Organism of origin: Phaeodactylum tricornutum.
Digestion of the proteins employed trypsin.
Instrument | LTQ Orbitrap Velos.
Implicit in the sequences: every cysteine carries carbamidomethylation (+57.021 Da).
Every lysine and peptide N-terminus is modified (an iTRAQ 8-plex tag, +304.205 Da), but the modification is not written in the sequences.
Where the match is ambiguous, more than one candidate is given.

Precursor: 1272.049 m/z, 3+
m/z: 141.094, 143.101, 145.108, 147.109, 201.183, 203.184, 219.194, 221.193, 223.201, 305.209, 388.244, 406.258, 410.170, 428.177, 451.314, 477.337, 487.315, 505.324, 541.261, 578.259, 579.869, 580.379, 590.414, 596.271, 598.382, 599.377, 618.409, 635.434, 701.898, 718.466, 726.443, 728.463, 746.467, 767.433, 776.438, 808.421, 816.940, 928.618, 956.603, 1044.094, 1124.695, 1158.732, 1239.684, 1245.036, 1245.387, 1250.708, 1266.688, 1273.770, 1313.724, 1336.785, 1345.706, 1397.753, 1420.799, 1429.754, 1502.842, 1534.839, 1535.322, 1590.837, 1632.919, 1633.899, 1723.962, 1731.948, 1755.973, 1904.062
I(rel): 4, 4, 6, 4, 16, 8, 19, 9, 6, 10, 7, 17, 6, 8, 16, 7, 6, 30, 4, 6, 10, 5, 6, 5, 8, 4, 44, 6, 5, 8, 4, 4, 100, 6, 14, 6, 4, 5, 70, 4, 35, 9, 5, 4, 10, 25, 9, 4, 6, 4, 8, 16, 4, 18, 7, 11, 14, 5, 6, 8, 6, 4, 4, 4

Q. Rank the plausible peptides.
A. TVLQPLPAPDNTIVM(+15.99)ATVTEEDKQFK
Match confidence: very high, 99%

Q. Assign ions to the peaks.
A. 305.21 -> intact tag | 406.26 -> b1 | 428.18 -> int PDNT | 451.31 -> y1 | 477.34 -> a2 | 487.32 -> b2-H2O | 505.32 -> b2 | 541.26 -> int PDNTI | 579.87 -> y4^2+ | 590.41 -> a3 | 598.38 -> y2 | 618.41 -> b3 | 701.90 -> y6^2+ | 726.44 -> y3 | 728.46 -> b4-H2O | 746.47 -> b4 | 816.94 -> y8^2+ | 956.60 -> b6 | 1124.70 -> b8 | 1158.73 -> y4 | 1239.68 -> y16^2+ | 1250.71 -> prec-CH4SO^3+ | 1273.77 -> y5 | 1336.79 -> b10 | 1345.71 -> y18^2+ | 1397.75 -> y20-CH4SO^2+ | 1429.75 -> y20^2+ | 1534.84 -> y22^2+ | 1632.92 -> y8 | 1731.95 -> y9 | 1904.06 -> y11